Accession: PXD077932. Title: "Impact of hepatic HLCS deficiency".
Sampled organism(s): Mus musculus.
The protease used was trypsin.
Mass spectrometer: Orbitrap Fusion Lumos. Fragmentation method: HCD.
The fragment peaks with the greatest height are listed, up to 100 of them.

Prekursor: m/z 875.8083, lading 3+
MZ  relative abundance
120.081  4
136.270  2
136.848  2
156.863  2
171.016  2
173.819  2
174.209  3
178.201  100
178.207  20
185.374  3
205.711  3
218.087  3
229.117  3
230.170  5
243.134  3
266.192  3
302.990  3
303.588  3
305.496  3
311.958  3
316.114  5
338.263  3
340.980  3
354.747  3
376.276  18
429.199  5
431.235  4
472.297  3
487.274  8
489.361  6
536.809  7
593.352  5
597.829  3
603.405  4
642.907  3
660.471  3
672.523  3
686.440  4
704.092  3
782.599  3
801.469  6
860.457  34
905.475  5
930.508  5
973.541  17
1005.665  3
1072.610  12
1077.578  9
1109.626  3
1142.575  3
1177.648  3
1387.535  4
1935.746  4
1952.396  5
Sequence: [TMT6plex]-ELSSVDLVIEAVFEDM[Oxidation]NLK[TMT6plex] (prob. 90%)
Chemical formula: C111[13C]8H195N23[15N]2O38S
Calculated monoisotopic mass: 2624.4025 Da
Precursor mass error: +0.2 ppm
Explained intensity: 34%
Taxon: Mus musculus
Observed mass: 2624.403 Da
Residues the ladder does not order: E1-L2, S3-D6, I9-M16
Assigned peaks: 860.457 [b6], 376.276 [y1], 973.541 [b7], 1072.610 [b8], 1077.578 [y7-CH4SO], 489.361 [y2], 801.469 [y5-CH4SO], 230.170 [whole tag], 930.508 [y6-CH4SO], 686.440 [y4-CH4SO], 120.081 [Imm-F], 603.405 [y3], 472.297 [b2]